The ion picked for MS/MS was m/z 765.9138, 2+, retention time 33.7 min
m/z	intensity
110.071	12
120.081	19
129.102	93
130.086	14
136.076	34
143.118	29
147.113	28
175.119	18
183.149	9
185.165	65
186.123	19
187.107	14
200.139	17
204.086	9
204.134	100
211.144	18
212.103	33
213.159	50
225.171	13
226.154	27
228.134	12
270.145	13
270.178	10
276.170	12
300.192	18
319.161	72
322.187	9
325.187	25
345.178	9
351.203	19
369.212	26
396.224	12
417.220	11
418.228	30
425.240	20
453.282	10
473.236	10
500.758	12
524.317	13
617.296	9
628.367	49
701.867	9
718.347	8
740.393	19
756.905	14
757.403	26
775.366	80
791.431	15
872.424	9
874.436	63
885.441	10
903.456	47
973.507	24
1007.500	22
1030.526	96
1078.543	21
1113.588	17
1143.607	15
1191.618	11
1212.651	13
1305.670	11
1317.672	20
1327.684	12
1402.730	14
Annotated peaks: 147.113 is y1; 204.134 is y2; 319.161 is y3; 418.228 is y4; 628.367 is y6; 791.431 is y7; 396.224 is y7^2; 1007.500 is y9; 1078.543 is y10; 1191.618 is y11; 1305.670 is y12; 1402.730 is y13; 701.867 is y13^2; 226.154 is b2; 453.282 is b4; 524.317 is b5; 740.393 is b7; 903.456 is b8; 500.758 is b9^2; 1113.588 is b10; 1212.651 is b11; 1327.684 is b12; 129.102 is y1-H2O; 130.086 is y1-NH3; 186.123 is y2-H2O; 187.107 is y2-NH3; 322.187 is b3-H2O; 885.441 is b8-H2O; 756.905 is parent-H2O^2; 757.403 is parent-NH3^2; 183.149 is int(PL-CO); 185.165 is int(LV-CO); 200.139 is int(NL-CO); 211.144 is int(PL); 212.103 is int(PN); 213.159 is int(LV); 228.134 is int(NL); 325.187 is int(PNL); 425.240 is int(PLVD); 136.076 is imm Y
Likeliest peptide: KPNLASEYPLVDGK (prob. 0.99)
Error: +2.7 ppm; Matched intensity: 65%; Cleavages seen: 12 of 13; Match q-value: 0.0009; Neutral mass: 1529.813 Da; Stretches of unproven order: S6-E7

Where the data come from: The sample: genotype: wild type; material: liver. Protease for the digest: trypsin. The method of fragmentation was HCD.